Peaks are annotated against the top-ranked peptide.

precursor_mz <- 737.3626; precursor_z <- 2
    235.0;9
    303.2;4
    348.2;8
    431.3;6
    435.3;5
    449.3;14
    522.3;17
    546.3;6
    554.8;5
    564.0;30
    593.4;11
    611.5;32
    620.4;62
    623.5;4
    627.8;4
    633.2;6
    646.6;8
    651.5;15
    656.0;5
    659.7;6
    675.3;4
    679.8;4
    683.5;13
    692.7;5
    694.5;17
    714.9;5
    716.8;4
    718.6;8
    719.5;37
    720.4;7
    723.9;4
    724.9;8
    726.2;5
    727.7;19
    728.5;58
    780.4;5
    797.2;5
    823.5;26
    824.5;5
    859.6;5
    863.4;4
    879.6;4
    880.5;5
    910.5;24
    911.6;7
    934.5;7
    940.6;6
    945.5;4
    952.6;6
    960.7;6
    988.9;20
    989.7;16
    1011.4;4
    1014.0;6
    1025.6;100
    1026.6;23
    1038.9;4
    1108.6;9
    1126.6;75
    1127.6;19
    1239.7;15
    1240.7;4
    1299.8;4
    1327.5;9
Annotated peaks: 435.3 y3, 522.3 y4, 593.4 y5, 694.5 y6, 823.5 y7, 910.5 y8, 1025.6 y9, 1126.6 y10, 564.0 y10²⁺, 1239.7 y11, 620.4 y11²⁺, 656.0 y12²⁺, 235.0 b2, 348.2 b3, 449.3 b4, 651.5 b6, 780.4 b7, 952.6 b9, 1299.8 b12, 1108.6 y10-H2O, 611.5 y11-H2O²⁺, 431.3 b4-H2O, 546.3 b5-H2O, 863.4 b8-H2O, 934.5 b9-H2O, 623.5 a6, 728.5 parent-H2O²⁺, 824.5 y7 M+1, 911.6 y8 M+1, 1026.6 y9 M+1, 1127.6 y10 M+1, 1240.7 y11 M+1
Hits:
#1 YALTN(deam)SETASFLR: 0.99
Monoisotopic mass: 1472.7147 Da | Intensity explained: 72% | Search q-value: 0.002 | Neutral mass: 1472.711 Da | Order not shown by the fragments: F11-L12

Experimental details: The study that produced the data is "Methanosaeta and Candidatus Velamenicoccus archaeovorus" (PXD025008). Recorded for this sample: run type: fraction series; organism: Methanosaeta and Candidatus Velamenicoccus archaeovorus (enrichment culture); material: cells; medium: methanogenic medium with limonene as carbon source; fraction: gel slice 10. Protein digestion was performed with trypsin. The spectra come from LTQ Orbitrap Velos, and fragmentation was by CID. Fragment tolerance: 0.5 m/z.